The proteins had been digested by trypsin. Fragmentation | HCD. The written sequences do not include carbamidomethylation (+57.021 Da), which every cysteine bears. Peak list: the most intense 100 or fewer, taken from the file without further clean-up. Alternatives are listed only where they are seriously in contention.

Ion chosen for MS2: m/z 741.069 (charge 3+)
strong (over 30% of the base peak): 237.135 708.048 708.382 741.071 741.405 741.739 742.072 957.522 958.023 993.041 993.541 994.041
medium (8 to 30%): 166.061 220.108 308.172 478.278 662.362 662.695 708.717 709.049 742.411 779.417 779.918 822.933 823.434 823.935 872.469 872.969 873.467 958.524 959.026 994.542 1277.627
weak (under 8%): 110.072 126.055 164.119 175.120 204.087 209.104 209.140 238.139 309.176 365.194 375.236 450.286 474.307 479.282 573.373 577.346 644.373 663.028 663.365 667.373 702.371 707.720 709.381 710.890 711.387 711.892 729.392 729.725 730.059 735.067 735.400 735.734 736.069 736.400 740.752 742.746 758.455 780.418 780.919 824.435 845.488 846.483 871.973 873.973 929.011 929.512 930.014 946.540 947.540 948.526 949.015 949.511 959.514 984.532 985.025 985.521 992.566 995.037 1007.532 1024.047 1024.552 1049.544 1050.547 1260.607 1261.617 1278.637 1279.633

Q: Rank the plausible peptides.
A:
1) VHAGLVSHSAVRPHQ(deam)GALVER (99%)

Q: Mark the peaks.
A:
y1 175.12
y6 644.37
y9 1007.53
y12(2+) 667.37
y13(2+) 710.89
y14(2+) 779.42
y15(2+) 822.93
y16(2+) 872.47
y17(2+) 929.01
y18(2+) 957.52
y19(2+) 993.04
y19(3+) 662.36
y20(3+) 708.05
b2 237.14
b3 308.17
b4 365.19
b5 478.28
b6 577.35
b10 959.51
b20(2+) 1024.05
y13-17(2+) 702.37
y18-17(2+) 949.02
y19-17(2+) 984.53
a2 209.14
a5 450.29
precursor-18(3+) 735.07
precursor-17(3+) 735.40
precursor(3+) 741.07
int HA 209.10
immonium H 110.07
b2+i 238.14
b3+i 309.18
b5+i 479.28
y19(3+)+i 662.70
y19(3+)+2i 663.03
y19(3+)+3i 663.37
y20(3+)+i 708.38
y20(3+)+2i 708.72
y20(3+)+3i 709.05
y13(2+)+i 711.39
y13(2+)+2i 711.89
precursor-17(3+)+i 735.73
precursor-17(3+)+2i 736.07
precursor-17(3+)+3i 736.40
precursor(3+)+i 741.41
precursor(3+)+2i 741.74
precursor(3+)+3i 742.07
y14(2+)+i 779.92
y14(2+)+2i 780.42
y14(2+)+3i 780.92
y15(2+)+i 823.43
y15(2+)+2i 823.94
y15(2+)+3i 824.44
y16(2+)+i 872.97
y16(2+)+2i 873.47
y16(2+)+3i 873.97
y17(2+)+i 929.51
y17(2+)+2i 930.01
y18-17(2+)+i 949.51
y18(2+)+i 958.02
y18(2+)+2i 958.52
y18(2+)+3i 959.03
y19-17(2+)+i 985.03
y19-17(2+)+2i 985.52
y19(2+)+i 993.54
y19(2+)+2i 994.04
y19(2+)+3i 994.54
b20(2+)+i 1024.55